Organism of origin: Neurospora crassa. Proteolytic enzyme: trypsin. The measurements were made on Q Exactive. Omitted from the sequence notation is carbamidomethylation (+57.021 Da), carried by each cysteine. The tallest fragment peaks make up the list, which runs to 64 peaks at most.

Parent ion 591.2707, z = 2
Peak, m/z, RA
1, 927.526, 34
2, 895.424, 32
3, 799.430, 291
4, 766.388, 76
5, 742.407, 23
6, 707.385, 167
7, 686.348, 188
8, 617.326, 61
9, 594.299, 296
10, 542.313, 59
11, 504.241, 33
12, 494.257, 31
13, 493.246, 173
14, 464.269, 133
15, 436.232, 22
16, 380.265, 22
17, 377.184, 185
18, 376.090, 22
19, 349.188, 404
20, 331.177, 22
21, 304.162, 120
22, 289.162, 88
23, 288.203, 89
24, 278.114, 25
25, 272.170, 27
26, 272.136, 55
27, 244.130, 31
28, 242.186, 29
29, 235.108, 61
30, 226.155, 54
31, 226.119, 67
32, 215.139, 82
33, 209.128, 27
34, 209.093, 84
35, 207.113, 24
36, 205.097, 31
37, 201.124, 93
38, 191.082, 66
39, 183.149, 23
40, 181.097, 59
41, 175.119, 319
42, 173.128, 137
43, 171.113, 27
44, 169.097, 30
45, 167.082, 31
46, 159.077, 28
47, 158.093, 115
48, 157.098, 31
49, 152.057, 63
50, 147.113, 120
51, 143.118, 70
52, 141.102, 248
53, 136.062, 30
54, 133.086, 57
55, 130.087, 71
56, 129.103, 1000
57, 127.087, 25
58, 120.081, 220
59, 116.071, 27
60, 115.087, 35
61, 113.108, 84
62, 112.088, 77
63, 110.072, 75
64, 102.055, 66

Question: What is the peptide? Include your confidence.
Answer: [-17.0265]-QPS[+79.9663]VLTGFGGR (prob. 99%)

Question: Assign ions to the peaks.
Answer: 175.12 = y1, 289.16 = y3, 436.23 = y4, 493.25 = y5, 594.30 = y6, 707.39 = y7, 209.09 = b2, 376.09 = b3, 158.09 = y1-NH3, 272.14 = y3-NH3, 191.08 = b2-H2O, 278.11 = b3-H3PO4, 377.18 = b4-H3PO4, 181.10 = a2, 112.09 = imm(R-NH3), 120.08 = imm(F)

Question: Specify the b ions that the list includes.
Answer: b2 and b3.